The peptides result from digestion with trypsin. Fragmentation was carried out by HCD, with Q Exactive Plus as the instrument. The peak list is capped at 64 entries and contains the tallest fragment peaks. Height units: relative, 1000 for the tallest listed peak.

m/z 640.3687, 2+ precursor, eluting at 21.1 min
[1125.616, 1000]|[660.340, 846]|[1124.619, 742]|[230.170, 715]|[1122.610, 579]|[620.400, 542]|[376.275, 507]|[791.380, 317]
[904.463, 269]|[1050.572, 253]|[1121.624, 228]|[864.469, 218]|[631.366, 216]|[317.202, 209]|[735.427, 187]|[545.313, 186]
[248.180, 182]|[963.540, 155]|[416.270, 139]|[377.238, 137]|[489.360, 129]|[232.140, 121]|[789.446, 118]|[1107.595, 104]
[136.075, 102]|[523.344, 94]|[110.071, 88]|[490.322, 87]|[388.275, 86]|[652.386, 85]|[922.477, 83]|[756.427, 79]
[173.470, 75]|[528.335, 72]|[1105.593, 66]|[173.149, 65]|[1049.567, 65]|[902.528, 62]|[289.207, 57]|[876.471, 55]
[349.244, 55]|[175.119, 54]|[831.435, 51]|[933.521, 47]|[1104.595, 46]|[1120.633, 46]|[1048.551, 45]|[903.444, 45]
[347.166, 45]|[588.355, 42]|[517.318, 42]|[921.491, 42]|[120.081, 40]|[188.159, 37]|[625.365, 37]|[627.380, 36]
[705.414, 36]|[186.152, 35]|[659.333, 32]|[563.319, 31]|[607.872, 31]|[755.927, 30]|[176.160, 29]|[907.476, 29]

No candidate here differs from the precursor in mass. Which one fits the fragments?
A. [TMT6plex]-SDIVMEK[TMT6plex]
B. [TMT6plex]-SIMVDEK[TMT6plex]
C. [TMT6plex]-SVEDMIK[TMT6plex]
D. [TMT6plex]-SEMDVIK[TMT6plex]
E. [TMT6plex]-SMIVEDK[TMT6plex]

Answer: C

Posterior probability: 99%
Peak identities:
m/z 376.275: y_1
m/z 489.360: y_2
m/z 620.400: y_3
m/z 735.427: y_4
m/z 864.469: y_5
m/z 963.540: y_6
m/z 317.202: b_1
m/z 416.270: b_2
m/z 545.313: b_3
m/z 660.340: b_4
m/z 791.380: b_5
m/z 904.463: b_6
m/z 289.207: a_1
m/z 388.275: a_2
m/z 517.318: a_3
m/z 876.471: a_6
m/z 631.366: prec-H2O++
m/z 230.170: tag ion